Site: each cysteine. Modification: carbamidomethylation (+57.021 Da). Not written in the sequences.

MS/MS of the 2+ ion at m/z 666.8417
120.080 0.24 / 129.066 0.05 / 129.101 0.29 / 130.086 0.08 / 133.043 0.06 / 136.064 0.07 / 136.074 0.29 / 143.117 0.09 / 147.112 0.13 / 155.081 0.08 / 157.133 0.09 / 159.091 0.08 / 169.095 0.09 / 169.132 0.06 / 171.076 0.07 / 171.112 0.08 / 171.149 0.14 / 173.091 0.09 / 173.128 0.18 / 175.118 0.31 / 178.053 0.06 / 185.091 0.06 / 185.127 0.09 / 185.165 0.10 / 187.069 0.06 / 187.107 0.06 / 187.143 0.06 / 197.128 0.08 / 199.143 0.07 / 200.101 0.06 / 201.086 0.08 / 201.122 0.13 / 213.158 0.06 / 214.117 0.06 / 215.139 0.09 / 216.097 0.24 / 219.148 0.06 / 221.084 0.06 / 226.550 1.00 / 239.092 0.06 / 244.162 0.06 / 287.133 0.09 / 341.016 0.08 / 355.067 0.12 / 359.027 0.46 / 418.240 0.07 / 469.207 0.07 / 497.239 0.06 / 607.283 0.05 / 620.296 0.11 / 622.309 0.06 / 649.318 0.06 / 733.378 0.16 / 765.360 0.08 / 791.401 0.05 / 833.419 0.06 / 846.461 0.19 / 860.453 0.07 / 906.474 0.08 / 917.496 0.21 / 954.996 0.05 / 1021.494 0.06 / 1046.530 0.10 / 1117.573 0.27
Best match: SQAEALLSDATAR, secure
Modifications: none; Formula: C54H93N17O22; Monoisotopic mass: 1331.6681 Da; Error: +0.6 ppm; Observed mass: 1331.669 Da
Ions assigned:
120.080 0.24 = ? / 129.066 0.05 = ? / 129.101 0.29 = ? / 130.086 0.08 = ? / 133.043 0.06 = ? / 136.064 0.07 = ? / 136.074 0.29 = ? / 143.117 0.09 = ? / 147.112 0.13 = ? / 155.081 0.08 = ? / 157.133 0.09 = ? / 159.091 0.08 = ? / 169.095 0.09 = ? / 169.132 0.06 = ? / 171.076 0.07 = ? / 171.112 0.08 = ? / 171.149 0.14 = ? / 173.091 0.09 = ? / 173.128 0.18 = ? / 175.118 0.31 = y1 / 178.053 0.06 = ? / 185.091 0.06 = ? / 185.127 0.09 = ? / 185.165 0.10 = ? / 187.069 0.06 = ? / 187.107 0.06 = ? / 187.143 0.06 = ? / 197.128 0.08 = ? / 199.143 0.07 = ? / 200.101 0.06 = ? / 201.086 0.08 = ? / 201.122 0.13 = ? / 213.158 0.06 = ? / 214.117 0.06 = ? / 215.139 0.09 = ? / 216.097 0.24 = b2 / 219.148 0.06 = ? / 221.084 0.06 = ? / 226.550 1.00 = ? / 239.092 0.06 = ? / 244.162 0.06 = ? / 287.133 0.09 = b3 / 341.016 0.08 = ? / 355.067 0.12 = ? / 359.027 0.46 = ? / 418.240 0.07 = y4 / 469.207 0.07 = b5-H2O / 497.239 0.06 = ? / 607.283 0.05 = ? / 620.296 0.11 = y6 / 622.309 0.06 = ? / 649.318 0.06 = ? / 733.378 0.16 = y7 / 765.360 0.08 = ? / 791.401 0.05 = ? / 833.419 0.06 = ? / 846.461 0.19 = y8 / 860.453 0.07 = ? / 906.474 0.08 = ? / 917.496 0.21 = y9 / 954.996 0.05 = ? / 1021.494 0.06 = ? / 1046.530 0.10 = y10 / 1117.573 0.27 = y11

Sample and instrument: Recorded for this sample: material: tomb wall material. The enzyme used for digestion was trypsin. The instrument in this experiment was Orbitrap Exploris 480; ions were fragmented by HCD.